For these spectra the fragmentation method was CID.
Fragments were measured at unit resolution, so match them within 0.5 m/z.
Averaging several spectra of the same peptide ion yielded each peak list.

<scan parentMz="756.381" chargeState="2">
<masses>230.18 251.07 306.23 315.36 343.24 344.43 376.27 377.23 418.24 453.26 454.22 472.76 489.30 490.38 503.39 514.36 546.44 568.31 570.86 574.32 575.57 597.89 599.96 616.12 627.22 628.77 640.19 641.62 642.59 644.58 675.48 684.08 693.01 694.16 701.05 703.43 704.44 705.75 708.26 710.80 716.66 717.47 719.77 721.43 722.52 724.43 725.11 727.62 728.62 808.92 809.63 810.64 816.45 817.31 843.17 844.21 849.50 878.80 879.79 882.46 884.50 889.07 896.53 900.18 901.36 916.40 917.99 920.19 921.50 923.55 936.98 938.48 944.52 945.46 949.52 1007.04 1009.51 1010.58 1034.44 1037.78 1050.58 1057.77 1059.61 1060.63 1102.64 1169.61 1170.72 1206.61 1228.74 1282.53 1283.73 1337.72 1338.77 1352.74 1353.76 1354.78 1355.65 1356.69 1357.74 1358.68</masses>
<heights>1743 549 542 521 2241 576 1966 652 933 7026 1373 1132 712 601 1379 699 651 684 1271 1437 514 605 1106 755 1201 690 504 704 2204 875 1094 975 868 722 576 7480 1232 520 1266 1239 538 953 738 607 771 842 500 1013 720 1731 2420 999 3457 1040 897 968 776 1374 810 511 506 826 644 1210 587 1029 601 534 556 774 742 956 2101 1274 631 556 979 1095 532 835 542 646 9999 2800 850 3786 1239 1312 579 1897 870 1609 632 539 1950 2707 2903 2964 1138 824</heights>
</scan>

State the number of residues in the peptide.
Residues: 10.

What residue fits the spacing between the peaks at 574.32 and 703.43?
The spacing of 129.11 matches glutamate (E), whose residue mass is 129.04.

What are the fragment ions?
[(306.23, "y2"), (315.36, "a1"), (343.24, "b1"), (453.26, "y3"), (454.22, "y3+i"), (503.39, "b2"), (546.44, "a3"), (568.31, "y4"), (574.32, "b3"), (675.48, "a4"), (703.43, "b4"), (704.44, "b4+i"), (816.45, "b5"), (817.31, "b5+i"), (921.50, "y7-NH3"), (938.48, "y7"), (944.52, "b6"), (945.46, "b6+i"), (1009.51, "y8"), (1059.61, "b7"), (1060.63, "b7+i"), (1169.61, "y9"), (1170.72, "y9+i"), (1206.61, "b8"), (1337.72, "b9"), (1338.77, "b9+i")]

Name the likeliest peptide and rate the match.
(tmt)-LC(cam)AELQDFMR (very strong)

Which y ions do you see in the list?
y2, y3, y4, y7, y8 and y9.

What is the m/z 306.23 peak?
The annotation at m/z 306.23 is y2, which stands for the last 2 residues (MR), charge 1+.